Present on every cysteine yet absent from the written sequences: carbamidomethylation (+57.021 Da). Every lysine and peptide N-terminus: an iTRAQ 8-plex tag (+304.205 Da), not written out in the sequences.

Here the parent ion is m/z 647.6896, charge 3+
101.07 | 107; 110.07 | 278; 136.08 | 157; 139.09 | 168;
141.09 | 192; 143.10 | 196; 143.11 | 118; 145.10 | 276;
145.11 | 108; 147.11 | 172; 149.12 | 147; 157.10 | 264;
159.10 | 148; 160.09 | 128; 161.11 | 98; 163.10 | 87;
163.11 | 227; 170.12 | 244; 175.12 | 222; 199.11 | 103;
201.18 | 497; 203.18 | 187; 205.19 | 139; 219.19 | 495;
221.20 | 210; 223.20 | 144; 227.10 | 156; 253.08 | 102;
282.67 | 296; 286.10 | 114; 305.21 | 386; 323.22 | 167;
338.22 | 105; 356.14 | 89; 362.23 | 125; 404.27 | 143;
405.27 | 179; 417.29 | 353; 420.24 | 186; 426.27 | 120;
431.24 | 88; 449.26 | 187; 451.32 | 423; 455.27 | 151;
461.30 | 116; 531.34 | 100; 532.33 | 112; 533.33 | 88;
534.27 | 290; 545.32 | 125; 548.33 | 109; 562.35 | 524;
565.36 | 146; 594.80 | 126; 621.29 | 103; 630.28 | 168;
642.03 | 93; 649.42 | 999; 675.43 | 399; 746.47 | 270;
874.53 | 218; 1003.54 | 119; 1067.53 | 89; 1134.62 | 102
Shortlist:
1. GSILAQPEEM[Oxidation]NK (more likely than not)
2. GSILAQP[Oxidation]EEMNK (less likely)
Protein's organism: Penaeus vannamei
Interpreted peaks (first sequence): 451.32 (y1), 565.36 (y2), 1067.53 (y6), 534.27 (y6^2), 362.23 (b1), 449.26 (b2), 562.35 (b3), 675.43 (b4), 746.47 (b5), 874.53 (b6), 548.33 (y2-NH3), 1003.54 (y6-CH4SO), 642.03 (prec-NH3^3), 356.14 (PEE internal), 426.27 (ILAQ internal), 101.07 (Imm-Q)

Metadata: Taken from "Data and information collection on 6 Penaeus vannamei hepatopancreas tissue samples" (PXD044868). Species: Penaeus vannamei. Experimental condition: material: hepatopancreas; treatment: white spot syndrome virus infection; time: 12 h post infection. Proteolysis: trypsin. Data acquired on Q Exactive HF.